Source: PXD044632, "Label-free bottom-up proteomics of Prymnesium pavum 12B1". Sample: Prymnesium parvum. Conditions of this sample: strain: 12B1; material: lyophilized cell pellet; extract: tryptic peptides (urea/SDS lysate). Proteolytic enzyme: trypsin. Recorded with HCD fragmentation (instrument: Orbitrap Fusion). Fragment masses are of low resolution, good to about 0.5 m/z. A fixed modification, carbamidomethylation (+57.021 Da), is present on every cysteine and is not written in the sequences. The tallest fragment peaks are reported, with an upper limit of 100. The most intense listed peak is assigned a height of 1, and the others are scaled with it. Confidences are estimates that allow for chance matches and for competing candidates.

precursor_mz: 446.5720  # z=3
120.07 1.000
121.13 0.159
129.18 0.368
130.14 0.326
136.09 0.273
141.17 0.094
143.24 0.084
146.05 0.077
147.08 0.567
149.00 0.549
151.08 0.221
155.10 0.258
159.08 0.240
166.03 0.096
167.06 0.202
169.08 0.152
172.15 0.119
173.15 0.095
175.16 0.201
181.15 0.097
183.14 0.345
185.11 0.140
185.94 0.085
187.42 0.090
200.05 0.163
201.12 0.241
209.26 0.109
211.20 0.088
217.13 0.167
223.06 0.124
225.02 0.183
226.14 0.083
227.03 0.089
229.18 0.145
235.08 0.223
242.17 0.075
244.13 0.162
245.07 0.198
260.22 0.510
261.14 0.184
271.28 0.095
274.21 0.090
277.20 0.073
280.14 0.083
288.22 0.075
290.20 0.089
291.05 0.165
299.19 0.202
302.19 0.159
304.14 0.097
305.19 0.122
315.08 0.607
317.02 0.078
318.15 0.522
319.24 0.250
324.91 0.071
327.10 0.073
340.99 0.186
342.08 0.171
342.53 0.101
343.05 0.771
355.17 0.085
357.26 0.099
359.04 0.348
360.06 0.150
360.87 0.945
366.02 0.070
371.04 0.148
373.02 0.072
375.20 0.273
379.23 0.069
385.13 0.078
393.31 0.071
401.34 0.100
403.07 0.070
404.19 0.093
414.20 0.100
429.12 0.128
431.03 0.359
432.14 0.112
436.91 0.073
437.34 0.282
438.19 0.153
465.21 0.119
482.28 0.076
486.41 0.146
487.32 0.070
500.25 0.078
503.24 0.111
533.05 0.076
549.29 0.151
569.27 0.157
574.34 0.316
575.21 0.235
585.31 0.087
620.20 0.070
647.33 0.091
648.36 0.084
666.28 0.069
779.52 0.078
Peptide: FPGYLSVAQDIK - 99%
Share of listed intensity explained: 23%; Backbone bonds with an ion: 8 of 11; Observed mass: 1336.694 Da; Order taken from the database: F1-P2, L5-V7
Annotated peaks: {"imm(F)": 120.07, "y1": 147.08, "y2": 260.22, "y1-H2O": 129.18, "y5": 574.34, "imm(Y)": 136.09, "y3": 375.20, "b2": 245.07, "a2": 217.13, "b3": 302.19, "b4": 465.21, "y4": 503.24, "a3": 274.21, "b9 2+": 482.28, "y2-H2O": 242.17}